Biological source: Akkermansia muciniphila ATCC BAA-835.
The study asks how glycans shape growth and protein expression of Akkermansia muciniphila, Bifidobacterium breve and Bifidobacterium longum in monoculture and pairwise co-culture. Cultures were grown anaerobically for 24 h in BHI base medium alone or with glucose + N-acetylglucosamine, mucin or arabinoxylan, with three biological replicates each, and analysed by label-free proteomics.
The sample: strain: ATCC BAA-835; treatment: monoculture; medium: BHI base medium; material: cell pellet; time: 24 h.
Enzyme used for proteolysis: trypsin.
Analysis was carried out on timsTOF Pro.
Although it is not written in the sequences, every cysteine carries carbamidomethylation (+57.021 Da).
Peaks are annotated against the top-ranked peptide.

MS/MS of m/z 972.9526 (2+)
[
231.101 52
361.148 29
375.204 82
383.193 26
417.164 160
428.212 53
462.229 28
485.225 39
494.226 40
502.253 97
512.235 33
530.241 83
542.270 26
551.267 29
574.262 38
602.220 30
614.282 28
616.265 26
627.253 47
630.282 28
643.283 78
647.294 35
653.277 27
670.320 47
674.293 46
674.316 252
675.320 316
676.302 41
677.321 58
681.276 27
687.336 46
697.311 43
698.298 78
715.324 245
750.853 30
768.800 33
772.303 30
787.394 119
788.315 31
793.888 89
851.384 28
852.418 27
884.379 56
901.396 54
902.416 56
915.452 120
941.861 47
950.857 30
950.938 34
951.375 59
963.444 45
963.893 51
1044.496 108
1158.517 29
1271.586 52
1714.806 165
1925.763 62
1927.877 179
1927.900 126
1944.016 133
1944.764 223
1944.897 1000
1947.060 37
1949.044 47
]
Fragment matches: 375.20 [y3 +PMK], 462.23 [y4 +S], 674.32 [y6 +PD], 787.39 [y7 +L], 915.45 [y8 +Q], 1044.50 [y9 +E], 1714.81 [y15], 231.10 [b2 +TE], 417.16 [b4 +EG], 530.24 [b5 +L], 715.32 [b7 +NA], 901.40 [b8 +W], 1158.52 [b10 +EQ], 1271.59 [b11 +L], 512.24 [b5-H2O], 627.25 [b6-NH3], 697.31 [b7-H2O], 698.30 [b7-NH3], 884.38 [b8-NH3], 502.25 [a5], 1944.90 [precursor]
First choice: TEEGLNAWEQLPDSPMK (confidence 99%)
PTMs: none; Mass error: -1.5 ppm; Explained intensity: 54%; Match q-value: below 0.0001; Measured neutral mass: 1943.891 Da; Order taken from the database: T1-E2, E3-G4, N6-A7, P12-D13, P15-K17